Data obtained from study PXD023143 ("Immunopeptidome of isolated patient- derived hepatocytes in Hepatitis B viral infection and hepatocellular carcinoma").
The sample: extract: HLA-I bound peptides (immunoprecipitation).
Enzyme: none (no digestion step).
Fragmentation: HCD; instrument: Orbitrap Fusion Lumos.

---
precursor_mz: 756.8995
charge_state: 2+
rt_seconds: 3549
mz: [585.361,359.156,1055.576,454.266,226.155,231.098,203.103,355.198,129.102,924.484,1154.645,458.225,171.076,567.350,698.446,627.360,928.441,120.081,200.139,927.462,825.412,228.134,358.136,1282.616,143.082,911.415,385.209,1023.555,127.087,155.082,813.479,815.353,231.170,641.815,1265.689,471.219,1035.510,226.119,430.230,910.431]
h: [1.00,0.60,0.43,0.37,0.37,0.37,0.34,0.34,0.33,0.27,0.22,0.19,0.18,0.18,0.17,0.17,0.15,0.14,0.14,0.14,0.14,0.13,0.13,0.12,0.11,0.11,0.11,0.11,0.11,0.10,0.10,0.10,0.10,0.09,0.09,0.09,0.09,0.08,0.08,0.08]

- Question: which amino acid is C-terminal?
  L/I = leucine or isoleucine.

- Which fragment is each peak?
  y2 +VL at 231.170, y5 +PKE at 585.361, y6 +L at 698.446, y7 +D at 813.479, y9 +NQ at 1055.576, y10 +V at 1154.645, b2 +TE at 231.098, b3 +Q at 359.156, b4 +V at 458.225, b7 +NQD at 815.353, b8 +L at 928.441, b11 +PKE at 1282.616, b11^2 at 641.815, y5-H2O at 567.350, y11-NH3 at 1265.689, b8-H2O at 910.431, b8-NH3 at 911.415, a2 at 203.103, a4 at 430.230, internal QV-CO at 200.139, internal PK at 226.155, internal QV at 228.134, internal PKE at 355.198, internal NQD at 358.136, internal DLPK at 454.266, internal EQVN at 471.219

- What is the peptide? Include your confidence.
  TEQVNQDLPKEVL, probability 0.99

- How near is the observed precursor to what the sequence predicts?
  A theoretical m/z of 756.8988 puts the error at +0.9 ppm.